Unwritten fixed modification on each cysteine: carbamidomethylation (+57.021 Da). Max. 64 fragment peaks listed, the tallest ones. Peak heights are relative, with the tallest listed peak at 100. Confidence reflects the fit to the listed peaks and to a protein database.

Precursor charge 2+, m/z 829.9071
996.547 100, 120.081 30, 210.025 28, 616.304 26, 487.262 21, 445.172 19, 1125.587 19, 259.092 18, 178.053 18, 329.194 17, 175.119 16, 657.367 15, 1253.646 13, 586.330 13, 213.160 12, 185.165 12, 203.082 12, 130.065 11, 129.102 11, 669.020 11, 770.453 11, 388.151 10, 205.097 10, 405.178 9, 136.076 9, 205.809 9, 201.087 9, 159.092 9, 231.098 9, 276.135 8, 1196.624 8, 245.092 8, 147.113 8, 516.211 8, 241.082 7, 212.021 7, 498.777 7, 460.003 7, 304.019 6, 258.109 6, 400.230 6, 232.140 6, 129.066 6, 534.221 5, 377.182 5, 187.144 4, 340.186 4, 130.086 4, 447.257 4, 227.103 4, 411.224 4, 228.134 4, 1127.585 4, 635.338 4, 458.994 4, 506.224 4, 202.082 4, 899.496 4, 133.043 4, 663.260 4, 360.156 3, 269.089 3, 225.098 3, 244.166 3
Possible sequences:
1. EEFGAEPELAVSAPGR 0.99
Chemical formula: C72H111N19O26
Explained intensity: 62%
Cleavages seen: 14 of 15
Protein: Galactokinase (GALK1, P51570)
Position in protein: 22-37
Taxon: Homo sapiens
Neutral mass: 1657.800 Da
Residues whose order the peaks leave open: none
Assigned peaks: 120.081: F immonium; 129.066: GA internal; 175.119: y1; 201.087: AE internal; 205.097: FG internal; 227.103: EP internal; 231.098: a2; 232.140: y2; 241.082: b2-H2O; 258.109: GAE internal; 259.092: b2; 276.135: FGA internal; 329.194: y3; 340.186: PEL internal; 388.151: b3-H2O; 400.230: y4; 405.178: EFGA internal; 411.224: PELA internal; 445.172: b4-H2O; 487.262: y5; 498.777: y10²⁺; 506.224: a5; 516.211: b5-H2O; 534.221: b5; 586.330: y6; 657.367: y7; 663.260: b6; 770.453: y8; 899.496: y9; 996.547: y10; 1125.587: y11; 1196.624: y12; 1253.646: y13

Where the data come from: Species sampled: Homo sapiens. The sample: material: oocyte (single cell); time: metaphase II; treatment: in vivo maturation. Protein cleavage by trypsin. Spectra were recorded on Q Exactive HF using HCD fragmentation.